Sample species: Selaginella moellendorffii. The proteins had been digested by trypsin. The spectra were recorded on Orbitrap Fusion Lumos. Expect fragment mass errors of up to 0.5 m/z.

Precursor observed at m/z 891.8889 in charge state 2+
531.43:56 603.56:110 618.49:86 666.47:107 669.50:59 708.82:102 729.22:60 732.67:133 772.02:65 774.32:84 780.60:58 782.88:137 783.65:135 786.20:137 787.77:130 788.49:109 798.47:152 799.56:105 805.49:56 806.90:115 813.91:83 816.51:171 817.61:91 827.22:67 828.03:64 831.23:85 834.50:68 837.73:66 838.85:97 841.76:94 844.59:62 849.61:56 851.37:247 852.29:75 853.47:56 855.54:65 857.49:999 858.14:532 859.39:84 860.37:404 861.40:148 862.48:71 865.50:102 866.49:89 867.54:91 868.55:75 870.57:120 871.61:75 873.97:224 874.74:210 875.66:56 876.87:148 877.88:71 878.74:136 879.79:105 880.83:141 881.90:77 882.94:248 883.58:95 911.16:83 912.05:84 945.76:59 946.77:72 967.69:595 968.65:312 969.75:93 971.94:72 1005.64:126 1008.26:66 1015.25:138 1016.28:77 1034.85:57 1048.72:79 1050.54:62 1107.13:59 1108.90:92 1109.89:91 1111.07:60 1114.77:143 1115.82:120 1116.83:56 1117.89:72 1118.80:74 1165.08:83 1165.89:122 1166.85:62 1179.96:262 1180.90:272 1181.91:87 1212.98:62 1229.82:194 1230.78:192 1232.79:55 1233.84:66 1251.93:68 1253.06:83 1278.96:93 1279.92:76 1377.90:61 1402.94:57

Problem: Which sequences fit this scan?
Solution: FATSFDM[Oxidation]PGFDVASM[Oxidation]K (secure, 99%)

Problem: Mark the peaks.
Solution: 666.47: y6, 870.57: y8, 967.69: y9, 1114.77: y10, 1229.82: y11, 732.67: y13(2+), 669.50: b6, 816.51: b7, 1232.79: b11, 1402.94: b13, 798.47: b7-H2O, 788.49: a7, 817.61: b7 isotope, 871.61: y8 isotope, 968.65: y9 isotope, 1115.82: y10 isotope